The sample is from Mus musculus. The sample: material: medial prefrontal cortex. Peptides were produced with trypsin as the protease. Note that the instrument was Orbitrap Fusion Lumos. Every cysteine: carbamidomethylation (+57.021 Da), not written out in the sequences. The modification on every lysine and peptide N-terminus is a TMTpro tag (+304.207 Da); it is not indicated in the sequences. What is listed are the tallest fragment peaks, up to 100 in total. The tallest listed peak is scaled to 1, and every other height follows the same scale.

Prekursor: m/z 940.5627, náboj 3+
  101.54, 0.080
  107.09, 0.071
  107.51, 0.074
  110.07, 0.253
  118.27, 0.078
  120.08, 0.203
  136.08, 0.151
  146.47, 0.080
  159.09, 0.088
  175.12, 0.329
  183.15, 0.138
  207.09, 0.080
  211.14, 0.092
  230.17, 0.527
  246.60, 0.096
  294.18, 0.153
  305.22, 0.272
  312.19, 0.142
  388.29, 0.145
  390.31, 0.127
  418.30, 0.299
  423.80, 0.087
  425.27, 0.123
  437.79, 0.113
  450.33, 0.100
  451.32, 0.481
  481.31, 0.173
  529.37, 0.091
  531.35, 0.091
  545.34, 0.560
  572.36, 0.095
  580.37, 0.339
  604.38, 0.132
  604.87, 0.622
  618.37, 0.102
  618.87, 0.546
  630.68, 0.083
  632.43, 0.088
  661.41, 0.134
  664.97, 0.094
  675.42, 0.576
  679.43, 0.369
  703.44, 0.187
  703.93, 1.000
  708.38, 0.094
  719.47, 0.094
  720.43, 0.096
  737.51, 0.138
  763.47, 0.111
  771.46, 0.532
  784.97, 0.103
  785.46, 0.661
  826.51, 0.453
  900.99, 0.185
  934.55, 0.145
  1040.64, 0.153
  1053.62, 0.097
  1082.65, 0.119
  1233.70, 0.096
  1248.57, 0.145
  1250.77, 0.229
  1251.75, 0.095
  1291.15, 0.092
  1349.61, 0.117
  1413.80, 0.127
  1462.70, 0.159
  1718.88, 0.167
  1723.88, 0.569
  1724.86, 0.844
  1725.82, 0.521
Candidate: KHSQFIGYPITLFVEK - very high, 99%
Modifications: only the fixed ones | Formula: C116[13C]21H214N24[15N]6O32 | Calculated mass: 2818.6567 Da | Intensity explained: 47% | Backbone bonds with an ion: 13 of 15 | From protein: Heat shock protein HSP 90-alpha (Hsp90aa1, P07901) | Location: 209-224
Labelled peaks: immonium H = 110.07; immonium F = 120.08; immonium Y = 136.08; PI-CO internal = 183.15; PI internal = 211.14; PIT-H2O internal = 294.18; intact tag = 305.22; PIT internal = 312.19; b2^2 = 437.79; y1 = 451.32; b3^2 = 481.31; b4^2 = 545.34; y2 = 580.37; b5^2 = 618.87; y3-H2O = 661.41; b6^2 = 675.42; y3 = 679.43; b7^2 = 703.93; b1 = 737.51; b8^2 = 785.46; y4 = 826.51; precursor-H2O^3 = 934.55; y6 = 1040.64; y8 = 1250.77